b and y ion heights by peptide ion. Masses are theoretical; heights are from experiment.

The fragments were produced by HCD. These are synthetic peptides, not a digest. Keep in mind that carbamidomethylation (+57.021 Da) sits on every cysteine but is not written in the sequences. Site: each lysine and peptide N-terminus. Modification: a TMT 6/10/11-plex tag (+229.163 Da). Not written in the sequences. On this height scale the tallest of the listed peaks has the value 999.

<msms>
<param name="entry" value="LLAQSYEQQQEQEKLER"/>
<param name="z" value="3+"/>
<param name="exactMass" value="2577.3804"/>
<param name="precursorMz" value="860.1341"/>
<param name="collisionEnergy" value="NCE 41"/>
<peak_list>
  <p Mz="175.119" y="669" assignment="y1"/>
  <p Mz="304.162" y="90" assignment="y2"/>
  <p Mz="343.254" y="999" assignment="b1"/>
  <p Mz="387.755" y="70" assignment="y4^2"/>
  <p Mz="417.246" y="110" assignment="y3"/>
  <p Mz="452.277" y="30" assignment="y5^2"/>
  <p Mz="456.338" y="739" assignment="b2"/>
  <p Mz="516.306" y="50" assignment="y6^2"/>
  <p Mz="527.375" y="639" assignment="b3"/>
  <p Mz="580.827" y="20" assignment="y7^2"/>
  <p Mz="644.857" y="20" assignment="y8^2"/>
  <p Mz="655.434" y="539" assignment="b4"/>
  <p Mz="708.886" y="30" assignment="y9^2"/>
  <p Mz="742.466" y="450" assignment="b5"/>
  <p Mz="772.915" y="20" assignment="y10^2"/>
  <p Mz="774.503" y="140" assignment="y4"/>
  <p Mz="837.436" y="20" assignment="y11^2"/>
  <p Mz="903.546" y="70" assignment="y5"/>
  <p Mz="905.529" y="130" assignment="b6"/>
  <p Mz="962.484" y="40" assignment="y13^2"/>
  <p Mz="1031.605" y="90" assignment="y6"/>
  <p Mz="1034.572" y="200" assignment="b7"/>
  <p Mz="1118.574" y="20" assignment="y16^2"/>
  <p Mz="1160.647" y="90" assignment="y7"/>
  <p Mz="1162.631" y="80" assignment="b8"/>
  <p Mz="1288.706" y="90" assignment="y8"/>
  <p Mz="1290.689" y="30" assignment="b9"/>
  <p Mz="1416.764" y="50" assignment="y9"/>
  <p Mz="1544.823" y="40" assignment="y10"/>
  <p Mz="1673.866" y="20" assignment="y11"/>
</peak_list>
</msms>

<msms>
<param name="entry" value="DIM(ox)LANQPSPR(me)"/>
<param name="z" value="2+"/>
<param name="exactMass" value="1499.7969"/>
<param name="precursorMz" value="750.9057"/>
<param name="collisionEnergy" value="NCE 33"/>
<peak_list>
  <p Mz="189.135" y="370" assignment="y1"/>
  <p Mz="286.187" y="140" assignment="y2"/>
  <p Mz="345.197" y="539" assignment="b1"/>
  <p Mz="458.281" y="210" assignment="b2"/>
  <p Mz="470.272" y="280" assignment="y4"/>
  <p Mz="605.317" y="170" assignment="b3"/>
  <p Mz="712.374" y="160" assignment="y6"/>
  <p Mz="718.401" y="999" assignment="b4"/>
  <p Mz="783.411" y="180" assignment="y7"/>
  <p Mz="789.438" y="90" assignment="b5"/>
  <p Mz="896.495" y="220" assignment="y8"/>
  <p Mz="903.481" y="130" assignment="b6"/>
  <p Mz="1031.539" y="240" assignment="b7"/>
  <p Mz="1043.530" y="60" assignment="y9"/>
  <p Mz="1156.614" y="70" assignment="y10"/>
  <p Mz="1215.624" y="80" assignment="b9"/>
</peak_list>
</msms>

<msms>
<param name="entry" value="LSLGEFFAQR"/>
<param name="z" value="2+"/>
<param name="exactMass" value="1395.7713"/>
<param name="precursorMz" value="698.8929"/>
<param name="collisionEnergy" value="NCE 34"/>
<peak_list>
  <p Mz="175.119" y="999" assignment="y1"/>
  <p Mz="303.178" y="80" assignment="y2"/>
  <p Mz="343.254" y="859" assignment="b1"/>
  <p Mz="374.215" y="100" assignment="y3"/>
  <p Mz="430.286" y="390" assignment="b2"/>
  <p Mz="521.283" y="80" assignment="y4"/>
  <p Mz="543.370" y="230" assignment="b3"/>
  <p Mz="600.392" y="110" assignment="b4"/>
  <p Mz="668.352" y="410" assignment="y5"/>
  <p Mz="729.434" y="539" assignment="b5"/>
  <p Mz="797.394" y="40" assignment="y6"/>
  <p Mz="854.416" y="230" assignment="y7"/>
  <p Mz="876.503" y="370" assignment="b6"/>
  <p Mz="967.500" y="120" assignment="y8"/>
  <p Mz="1023.571" y="210" assignment="b7"/>
  <p Mz="1054.532" y="430" assignment="y9"/>
  <p Mz="1094.608" y="160" assignment="b8"/>
  <p Mz="1222.667" y="130" assignment="b9"/>
</peak_list>
</msms>

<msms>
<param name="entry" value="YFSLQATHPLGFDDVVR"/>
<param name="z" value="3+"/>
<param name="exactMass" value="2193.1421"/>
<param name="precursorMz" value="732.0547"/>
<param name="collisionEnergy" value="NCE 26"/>
<peak_list>
  <p Mz="373.256" y="143" assignment="y3"/>
  <p Mz="509.272" y="143" assignment="y9^2"/>
  <p Mz="589.314" y="428" assignment="b8^2"/>
  <p Mz="807.400" y="143" assignment="y7"/>
  <p Mz="911.454" y="143" assignment="b14^2"/>
  <p Mz="1017.536" y="999" assignment="y9"/>
  <p Mz="1040.561" y="285" assignment="b7"/>
</peak_list>
</msms>

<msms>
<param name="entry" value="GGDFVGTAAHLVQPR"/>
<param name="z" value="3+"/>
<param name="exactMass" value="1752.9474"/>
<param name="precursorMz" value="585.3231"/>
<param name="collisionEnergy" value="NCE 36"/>
<peak_list>
  <p Mz="175.119" y="999" assignment="y1"/>
  <p Mz="272.172" y="380" assignment="y2"/>
  <p Mz="287.192" y="30" assignment="b1"/>
  <p Mz="344.213" y="30" assignment="b2"/>
  <p Mz="375.224" y="490" assignment="y6^2"/>
  <p Mz="400.230" y="220" assignment="y3"/>
  <p Mz="410.743" y="80" assignment="y7^2"/>
  <p Mz="446.262" y="60" assignment="y8^2"/>
  <p Mz="459.240" y="649" assignment="b3"/>
  <p Mz="499.299" y="749" assignment="y4"/>
  <p Mz="571.793" y="190" assignment="b10^2"/>
  <p Mz="574.830" y="20" assignment="y11^2"/>
  <p Mz="612.383" y="889" assignment="y5"/>
  <p Mz="628.335" y="60" assignment="b11^2"/>
  <p Mz="705.377" y="350" assignment="b5"/>
  <p Mz="749.442" y="450" assignment="y6"/>
  <p Mz="762.398" y="270" assignment="b6"/>
  <p Mz="820.479" y="210" assignment="y7"/>
  <p Mz="863.446" y="140" assignment="b7"/>
  <p Mz="891.516" y="120" assignment="y8"/>
  <p Mz="934.483" y="130" assignment="b8"/>
  <p Mz="992.564" y="40" assignment="y9"/>
  <p Mz="1005.520" y="230" assignment="b9"/>
  <p Mz="1049.585" y="130" assignment="y10"/>
</peak_list>
</msms>

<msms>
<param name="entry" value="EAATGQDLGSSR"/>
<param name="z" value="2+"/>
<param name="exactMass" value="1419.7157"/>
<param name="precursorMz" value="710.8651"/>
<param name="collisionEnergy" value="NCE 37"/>
<peak_list>
  <p Mz="175.119" y="568" assignment="y1"/>
  <p Mz="262.151" y="45" assignment="y2"/>
  <p Mz="359.213" y="386" assignment="b1"/>
  <p Mz="406.204" y="68" assignment="y4"/>
  <p Mz="430.250" y="204" assignment="b2"/>
  <p Mz="501.287" y="227" assignment="b3"/>
  <p Mz="519.289" y="999" assignment="y5"/>
  <p Mz="602.335" y="159" assignment="b4"/>
  <p Mz="634.315" y="114" assignment="y6"/>
  <p Mz="659.356" y="91" assignment="b5"/>
  <p Mz="787.415" y="136" assignment="b6"/>
  <p Mz="819.396" y="114" assignment="y8"/>
  <p Mz="902.442" y="818" assignment="b7"/>
  <p Mz="920.443" y="136" assignment="y9"/>
  <p Mz="991.480" y="114" assignment="y10"/>
  <p Mz="1015.526" y="159" assignment="b8"/>
  <p Mz="1062.517" y="295" assignment="y11"/>
  <p Mz="1072.547" y="68" assignment="b9"/>
  <p Mz="1159.579" y="68" assignment="b10"/>
</peak_list>
</msms>

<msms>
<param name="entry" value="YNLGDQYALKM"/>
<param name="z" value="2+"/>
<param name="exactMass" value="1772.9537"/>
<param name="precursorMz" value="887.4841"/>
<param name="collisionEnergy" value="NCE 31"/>
<peak_list>
  <p Mz="393.234" y="699" assignment="b1"/>
  <p Mz="507.316" y="430" assignment="y2"/>
  <p Mz="677.382" y="140" assignment="b4"/>
  <p Mz="691.437" y="300" assignment="y4"/>
  <p Mz="792.409" y="999" assignment="b5"/>
  <p Mz="812.959" y="719" assignment="b10^2"/>
  <p Mz="854.501" y="190" assignment="y5"/>
  <p Mz="920.468" y="210" assignment="b6"/>
  <p Mz="982.559" y="460" assignment="y6"/>
  <p Mz="1083.531" y="130" assignment="b7"/>
  <p Mz="1097.586" y="60" assignment="y7"/>
  <p Mz="1154.608" y="340" assignment="y8"/>
  <p Mz="1267.652" y="180" assignment="b9"/>
  <p Mz="1381.735" y="70" assignment="y10"/>
</peak_list>
</msms>

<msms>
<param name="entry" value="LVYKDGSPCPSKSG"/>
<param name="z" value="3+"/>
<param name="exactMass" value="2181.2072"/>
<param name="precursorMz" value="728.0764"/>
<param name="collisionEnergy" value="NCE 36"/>
<peak_list>
  <p Mz="343.254" y="440" assignment="b1"/>
  <p Mz="352.711" y="70" assignment="y5^2"/>
  <p Mz="432.726" y="30" assignment="y6^2"/>
  <p Mz="442.323" y="320" assignment="b2"/>
  <p Mz="481.252" y="70" assignment="y7^2"/>
  <p Mz="481.826" y="100" assignment="b4^2"/>
  <p Mz="520.329" y="130" assignment="y3"/>
  <p Mz="539.339" y="999" assignment="b5^2"/>
  <p Mz="567.850" y="200" assignment="b6^2"/>
  <p Mz="605.386" y="110" assignment="b3"/>
  <p Mz="607.361" y="110" assignment="y4"/>
  <p Mz="611.366" y="490" assignment="b7^2"/>
  <p Mz="659.892" y="30" assignment="b8^2"/>
  <p Mz="704.414" y="869" assignment="y5"/>
  <p Mz="739.908" y="240" assignment="b9^2"/>
  <p Mz="789.422" y="70" assignment="y11^2"/>
  <p Mz="831.950" y="60" assignment="b11^2"/>
  <p Mz="864.445" y="100" assignment="y6"/>
  <p Mz="870.953" y="160" assignment="y12^2"/>
  <p Mz="920.487" y="270" assignment="y13^2"/>
  <p Mz="961.497" y="420" assignment="y7"/>
  <p Mz="1048.529" y="70" assignment="y8"/>
  <p Mz="1077.671" y="70" assignment="b5"/>
  <p Mz="1105.551" y="260" assignment="y9"/>
  <p Mz="1134.692" y="30" assignment="b6"/>
  <p Mz="1220.578" y="70" assignment="y10"/>
  <p Mz="1221.724" y="60" assignment="b7"/>
</peak_list>
</msms>

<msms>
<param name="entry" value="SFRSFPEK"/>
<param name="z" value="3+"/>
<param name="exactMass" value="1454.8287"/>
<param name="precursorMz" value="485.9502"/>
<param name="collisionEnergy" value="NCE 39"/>
<peak_list>
  <p Mz="301.689" y="450" assignment="y3^2"/>
  <p Mz="310.690" y="350" assignment="b3^2"/>
  <p Mz="317.202" y="120" assignment="b1"/>
  <p Mz="354.206" y="160" assignment="b4^2"/>
  <p Mz="375.223" y="20" assignment="y4^2"/>
  <p Mz="376.276" y="480" assignment="y1"/>
  <p Mz="427.740" y="80" assignment="b5^2"/>
  <p Mz="464.271" y="150" assignment="b2"/>
  <p Mz="476.266" y="110" assignment="b6^2"/>
  <p Mz="496.790" y="20" assignment="y6^2"/>
  <p Mz="505.318" y="410" assignment="y2"/>
  <p Mz="540.787" y="150" assignment="b7^2"/>
  <p Mz="570.324" y="70" assignment="y7^2"/>
  <p Mz="602.371" y="999" assignment="y3"/>
  <p Mz="620.372" y="30" assignment="b3"/>
  <p Mz="749.440" y="120" assignment="y4"/>
  <p Mz="836.472" y="100" assignment="y5"/>
  <p Mz="1080.568" y="20" assignment="b7"/>
</peak_list>
</msms>

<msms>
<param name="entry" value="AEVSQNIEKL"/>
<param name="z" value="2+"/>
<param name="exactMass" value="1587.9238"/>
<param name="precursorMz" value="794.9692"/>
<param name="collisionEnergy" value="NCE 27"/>
<peak_list>
  <p Mz="301.207" y="200" assignment="b1"/>
  <p Mz="430.250" y="280" assignment="b2"/>
  <p Mz="489.360" y="320" assignment="y2"/>
  <p Mz="529.318" y="320" assignment="b3"/>
  <p Mz="616.350" y="120" assignment="b4"/>
  <p Mz="618.402" y="170" assignment="y3"/>
  <p Mz="729.422" y="999" assignment="b9^2"/>
  <p Mz="744.409" y="130" assignment="b5"/>
  <p Mz="845.529" y="170" assignment="y5"/>
  <p Mz="858.452" y="130" assignment="b6"/>
  <p Mz="971.536" y="100" assignment="b7"/>
  <p Mz="973.588" y="80" assignment="y6"/>
  <p Mz="1060.620" y="340" assignment="y7"/>
  <p Mz="1100.578" y="190" assignment="b8"/>
  <p Mz="1159.688" y="180" assignment="y8"/>
  <p Mz="1288.731" y="130" assignment="y9"/>
</peak_list>
</msms>

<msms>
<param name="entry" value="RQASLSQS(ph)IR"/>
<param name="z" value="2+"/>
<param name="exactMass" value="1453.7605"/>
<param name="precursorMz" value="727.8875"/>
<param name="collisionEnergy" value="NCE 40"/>
<peak_list>
  <p Mz="175.119" y="999" assignment="y1"/>
  <p Mz="288.203" y="470" assignment="y2"/>
  <p Mz="386.271" y="350" assignment="b1"/>
  <p Mz="436.761" y="70" assignment="b6^2"/>
  <p Mz="500.790" y="130" assignment="b7^2"/>
  <p Mz="514.330" y="60" assignment="b2"/>
  <p Mz="585.367" y="70" assignment="b3"/>
  <p Mz="672.399" y="50" assignment="b4"/>
  <p Mz="785.483" y="50" assignment="b5"/>
  <p Mz="872.515" y="140" assignment="b6"/>
  <p Mz="1000.574" y="130" assignment="b7"/>
</peak_list>
</msms>

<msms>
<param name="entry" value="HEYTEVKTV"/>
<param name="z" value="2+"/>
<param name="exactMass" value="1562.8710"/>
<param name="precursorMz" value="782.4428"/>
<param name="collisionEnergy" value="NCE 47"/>
<peak_list>
  <p Mz="110.071" y="300" assignment="imm. H"/>
  <p Mz="367.229" y="939" assignment="b1"/>
  <p Mz="496.272" y="999" assignment="b2"/>
  <p Mz="576.392" y="350" assignment="y3"/>
  <p Mz="659.335" y="350" assignment="b3"/>
  <p Mz="675.460" y="210" assignment="y4"/>
  <p Mz="760.383" y="180" assignment="b4"/>
  <p Mz="804.503" y="100" assignment="y5"/>
  <p Mz="889.425" y="490" assignment="b5"/>
  <p Mz="988.494" y="90" assignment="b6"/>
</peak_list>
</msms>